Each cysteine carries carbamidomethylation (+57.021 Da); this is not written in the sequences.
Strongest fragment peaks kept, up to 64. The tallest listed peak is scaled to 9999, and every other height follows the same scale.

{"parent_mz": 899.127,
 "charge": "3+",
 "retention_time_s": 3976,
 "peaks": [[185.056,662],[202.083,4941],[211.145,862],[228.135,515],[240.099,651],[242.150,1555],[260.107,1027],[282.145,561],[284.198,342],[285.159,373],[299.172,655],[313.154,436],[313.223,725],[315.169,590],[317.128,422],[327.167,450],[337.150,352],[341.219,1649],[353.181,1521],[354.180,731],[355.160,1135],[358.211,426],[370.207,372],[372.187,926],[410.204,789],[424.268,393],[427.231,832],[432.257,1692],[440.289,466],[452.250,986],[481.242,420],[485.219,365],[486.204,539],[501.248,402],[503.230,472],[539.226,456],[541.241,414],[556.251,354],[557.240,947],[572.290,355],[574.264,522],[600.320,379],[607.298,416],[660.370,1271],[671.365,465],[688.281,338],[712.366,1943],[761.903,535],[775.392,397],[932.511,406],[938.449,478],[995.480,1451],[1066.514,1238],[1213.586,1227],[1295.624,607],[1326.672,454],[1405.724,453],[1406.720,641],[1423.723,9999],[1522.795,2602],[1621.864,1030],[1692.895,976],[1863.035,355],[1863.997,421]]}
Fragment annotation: b2-NH3 at 185.056; b2 at 202.083; PL internal at 211.145; NL internal at 228.135; GLA internal at 242.150; MQ internal at 260.107; LAV internal at 284.198; QGL internal at 299.172; b3 at 315.169; MQG internal at 317.128; GLAV internal at 341.219; b4-H2O at 354.180; b4-NH3 at 355.160; PLF internal at 358.211; QGLA internal at 370.207; b4 at 372.187; y3 at 432.257; b5-H2O at 485.219; b5-NH3 at 486.204; b5 at 503.230; b6-H2O at 556.251; b6-NH3 at 557.240; b6 at 574.264; y10²⁺ at 607.298; y5 at 660.370; b7-NH3 at 688.281; y12²⁺ at 712.366; y13²⁺ at 761.903; y6 at 775.392; y7 at 938.449; y8 at 995.480; y9 at 1066.514; y10 at 1213.586; y11 at 1326.672; y12-H2O at 1405.724; y12-H2O iso1 at 1406.720; y12 at 1423.723; y13 at 1522.795; y14 at 1621.864; y15 at 1692.895
Top hit: SNLGMAMQGLAVVPLFAGYDIDREK - very strong, 99%
Intensity explained: 78%; Backbone bonds with an ion: 17 of 24; Protein: Proteasome subunit beta (prcB, A0ABY6I5F2); Species: Streptomyces peucetius

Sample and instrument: The sample material stems from Streptomyces peucetius subsp. caesius. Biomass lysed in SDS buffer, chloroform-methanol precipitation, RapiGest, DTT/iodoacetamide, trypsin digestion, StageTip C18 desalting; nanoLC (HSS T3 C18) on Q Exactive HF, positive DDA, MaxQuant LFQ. Proteins were proteolysed with trypsin. Run on Q Exactive HF, fragmented with HCD.